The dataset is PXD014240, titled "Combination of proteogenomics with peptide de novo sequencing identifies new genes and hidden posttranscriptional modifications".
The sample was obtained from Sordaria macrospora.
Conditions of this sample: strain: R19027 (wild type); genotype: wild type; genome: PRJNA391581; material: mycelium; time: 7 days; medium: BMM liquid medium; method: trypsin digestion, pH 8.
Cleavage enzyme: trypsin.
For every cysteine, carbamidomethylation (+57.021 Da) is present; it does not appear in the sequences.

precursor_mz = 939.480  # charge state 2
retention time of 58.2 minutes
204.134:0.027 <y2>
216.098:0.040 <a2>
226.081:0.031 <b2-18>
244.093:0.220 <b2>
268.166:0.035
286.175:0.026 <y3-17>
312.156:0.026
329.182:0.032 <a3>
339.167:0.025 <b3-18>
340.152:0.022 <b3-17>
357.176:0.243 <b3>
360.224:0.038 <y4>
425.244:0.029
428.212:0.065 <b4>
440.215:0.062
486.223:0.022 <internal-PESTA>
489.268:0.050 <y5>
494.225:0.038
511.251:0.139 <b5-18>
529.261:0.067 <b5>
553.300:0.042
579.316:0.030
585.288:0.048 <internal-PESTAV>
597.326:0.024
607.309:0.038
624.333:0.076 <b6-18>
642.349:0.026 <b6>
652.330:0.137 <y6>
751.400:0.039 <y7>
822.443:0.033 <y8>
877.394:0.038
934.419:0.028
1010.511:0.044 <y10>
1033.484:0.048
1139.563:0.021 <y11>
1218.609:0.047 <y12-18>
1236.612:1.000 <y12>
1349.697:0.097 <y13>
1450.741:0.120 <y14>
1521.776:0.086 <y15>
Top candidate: NELATLPESTAVYEGVGK, probability 99%
PTMs: none
Cleavages seen: 13 of 17
Protein match: Prefoldin subunit 1 (SMACR_00480, A0A8S8ZX62)
Protein positions: 48-65
Taxon: Sordaria macrospora